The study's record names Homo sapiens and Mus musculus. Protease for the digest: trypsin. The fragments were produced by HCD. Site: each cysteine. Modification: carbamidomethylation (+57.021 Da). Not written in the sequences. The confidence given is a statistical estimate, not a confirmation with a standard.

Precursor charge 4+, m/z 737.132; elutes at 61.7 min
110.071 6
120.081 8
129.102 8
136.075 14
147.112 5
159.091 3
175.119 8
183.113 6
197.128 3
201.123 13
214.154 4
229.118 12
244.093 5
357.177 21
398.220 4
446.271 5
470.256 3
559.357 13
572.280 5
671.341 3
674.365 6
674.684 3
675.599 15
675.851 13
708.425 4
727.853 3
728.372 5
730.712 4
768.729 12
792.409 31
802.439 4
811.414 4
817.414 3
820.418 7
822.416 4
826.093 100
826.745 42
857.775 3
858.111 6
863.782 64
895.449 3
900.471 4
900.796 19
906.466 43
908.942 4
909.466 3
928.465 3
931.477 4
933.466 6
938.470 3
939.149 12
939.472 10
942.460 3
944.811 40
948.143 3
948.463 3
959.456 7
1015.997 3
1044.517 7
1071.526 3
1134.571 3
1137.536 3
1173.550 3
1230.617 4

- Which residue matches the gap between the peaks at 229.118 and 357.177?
  Between the peaks lies a gap of 128.059, matching glutamine (Q), for which the residue mass is 128.059.

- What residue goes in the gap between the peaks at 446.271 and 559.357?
  They sit 113.086 apart, and that matches leucine or isoleucine (L/I) (residue mass 113.084).

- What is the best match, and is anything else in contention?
  * LDQLTANSARLEVERDNFAQDLGTLR - 99%

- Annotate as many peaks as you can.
  826.093 = y22^3, 863.782 = y23^3, 906.466 = b16^2, 944.811 = y25^3, 792.409 = y21^3, 357.177 = b3, 201.123 = a2, 559.357 = y5, 768.729 = y20^3, 229.118 = b2, 120.081 = imm F, 175.119 = y1, 446.271 = y4, 244.093 = internal DQ, 730.712 = y19^3, 802.439 = y7, 817.414 = y14^2, 938.470 = y16^2, 470.256 = b4

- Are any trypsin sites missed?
  Yes, 2: after R10 and R15.